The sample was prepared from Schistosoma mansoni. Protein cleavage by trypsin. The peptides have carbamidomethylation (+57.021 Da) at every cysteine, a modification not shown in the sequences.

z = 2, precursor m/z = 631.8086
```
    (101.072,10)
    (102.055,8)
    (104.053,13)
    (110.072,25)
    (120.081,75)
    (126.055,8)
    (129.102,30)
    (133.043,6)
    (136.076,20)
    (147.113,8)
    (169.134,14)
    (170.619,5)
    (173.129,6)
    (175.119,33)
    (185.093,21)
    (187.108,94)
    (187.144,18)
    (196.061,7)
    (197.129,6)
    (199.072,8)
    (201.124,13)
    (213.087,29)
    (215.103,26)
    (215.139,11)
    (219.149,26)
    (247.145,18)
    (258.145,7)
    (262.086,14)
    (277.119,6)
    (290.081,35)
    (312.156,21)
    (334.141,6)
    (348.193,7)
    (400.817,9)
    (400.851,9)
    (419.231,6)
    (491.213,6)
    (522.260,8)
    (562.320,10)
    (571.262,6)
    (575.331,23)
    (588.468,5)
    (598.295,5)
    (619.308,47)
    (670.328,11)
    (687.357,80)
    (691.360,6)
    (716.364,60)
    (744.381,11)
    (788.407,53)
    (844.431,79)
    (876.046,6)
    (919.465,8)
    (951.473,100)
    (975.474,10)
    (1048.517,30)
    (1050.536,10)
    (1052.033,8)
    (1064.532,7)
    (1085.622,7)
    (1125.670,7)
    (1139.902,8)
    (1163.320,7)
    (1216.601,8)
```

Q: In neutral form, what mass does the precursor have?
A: The value is 1261.603 Da, the product of (m/z − 1.00728) and 2.

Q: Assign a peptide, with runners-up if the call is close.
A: DPVYTPQWTR - 0.90

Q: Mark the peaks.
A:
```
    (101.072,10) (Q immonium)
    (102.055,8) (?)
    (104.053,13) (?)
    (110.072,25) (?)
    (120.081,75) (?)
    (126.055,8) (?)
    (129.102,30) (?)
    (133.043,6) (?)
    (136.076,20) (Y immonium)
    (147.113,8) (?)
    (169.134,14) (?)
    (170.619,5) (?)
    (173.129,6) (?)
    (175.119,33) (y1)
    (185.093,21) (a2)
    (187.108,94) (?)
    (187.144,18) (?)
    (196.061,7) (?)
    (197.129,6) (?)
    (199.072,8) (?)
    (201.124,13) (?)
    (213.087,29) (b2)
    (215.103,26) (?)
    (215.139,11) (?)
    (219.149,26) (?)
    (247.145,18) (?)
    (258.145,7) (?)
    (262.086,14) (?)
    (277.119,6) (?)
    (290.081,35) (?)
    (312.156,21) (b3)
    (334.141,6) (?)
    (348.193,7) (?)
    (400.817,9) (?)
    (400.851,9) (?)
    (419.231,6) (?)
    (491.213,6) (?)
    (522.260,8) (?)
    (562.320,10) (?)
    (571.262,6) (?)
    (575.331,23) (?)
    (588.468,5) (?)
    (598.295,5) (?)
    (619.308,47) (?)
    (670.328,11) (y5-NH3)
    (687.357,80) (y5)
    (691.360,6) (?)
    (716.364,60) (?)
    (744.381,11) (?)
    (788.407,53) (y6)
    (844.431,79) (?)
    (876.046,6) (?)
    (919.465,8) (?)
    (951.473,100) (y7)
    (975.474,10) (?)
    (1048.517,30) (?)
    (1050.536,10) (y8)
    (1052.033,8) (?)
    (1064.532,7) (?)
    (1085.622,7) (?)
    (1125.670,7) (?)
    (1139.902,8) (?)
    (1163.320,7) (?)
    (1216.601,8) (?)
```

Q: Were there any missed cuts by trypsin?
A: It has none.

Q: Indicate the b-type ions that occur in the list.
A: b2 and b3.